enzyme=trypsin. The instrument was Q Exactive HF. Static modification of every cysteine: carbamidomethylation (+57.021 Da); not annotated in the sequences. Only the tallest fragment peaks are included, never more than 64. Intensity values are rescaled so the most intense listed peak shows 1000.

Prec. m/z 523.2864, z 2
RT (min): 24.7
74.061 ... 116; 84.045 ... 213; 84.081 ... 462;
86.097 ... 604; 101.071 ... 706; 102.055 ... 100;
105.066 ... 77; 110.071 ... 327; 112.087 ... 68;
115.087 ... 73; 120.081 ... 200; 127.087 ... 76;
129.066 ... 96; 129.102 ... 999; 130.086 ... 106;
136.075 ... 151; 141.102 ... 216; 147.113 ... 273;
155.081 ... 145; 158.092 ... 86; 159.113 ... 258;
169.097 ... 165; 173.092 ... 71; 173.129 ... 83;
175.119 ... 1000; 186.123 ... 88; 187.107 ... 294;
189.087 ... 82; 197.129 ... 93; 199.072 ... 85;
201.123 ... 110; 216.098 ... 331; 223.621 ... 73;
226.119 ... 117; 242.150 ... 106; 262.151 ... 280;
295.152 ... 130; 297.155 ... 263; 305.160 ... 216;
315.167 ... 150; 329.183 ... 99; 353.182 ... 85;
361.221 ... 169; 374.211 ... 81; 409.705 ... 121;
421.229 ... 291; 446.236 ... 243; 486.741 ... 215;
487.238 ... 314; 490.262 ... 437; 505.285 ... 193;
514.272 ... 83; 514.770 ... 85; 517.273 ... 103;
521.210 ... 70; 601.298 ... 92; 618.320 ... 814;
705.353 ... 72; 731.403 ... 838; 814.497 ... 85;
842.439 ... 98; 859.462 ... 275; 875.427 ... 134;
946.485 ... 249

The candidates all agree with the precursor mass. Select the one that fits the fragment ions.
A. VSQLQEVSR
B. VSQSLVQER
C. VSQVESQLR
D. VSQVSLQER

Chosen: A (VSQLQEVSR).

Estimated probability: 0.99
Assignments: [(84.045, "imm. E-18"), (86.097, "imm. L/I"), (101.071, "imm. Q"), (102.055, "imm. E"), (112.087, "imm. R-17"), (158.092, "y1-17"), (159.113, "a2"), (169.097, "b2-18"), (175.119, "y1"), (187.107, "b2"), (216.098, "int. SQ"), (242.150, "int. QL"), (262.151, "y2"), (297.155, "b3-18"), (315.167, "b3"), (329.183, "int. SQL"), (361.221, "y3"), (421.229, "y7-18^2"), (490.262, "y4"), (514.770, "parent-17^2"), (601.298, "y5-17"), (618.320, "y5"), (731.403, "y6"), (842.439, "y7-17"), (859.462, "y7"), (946.485, "y8")]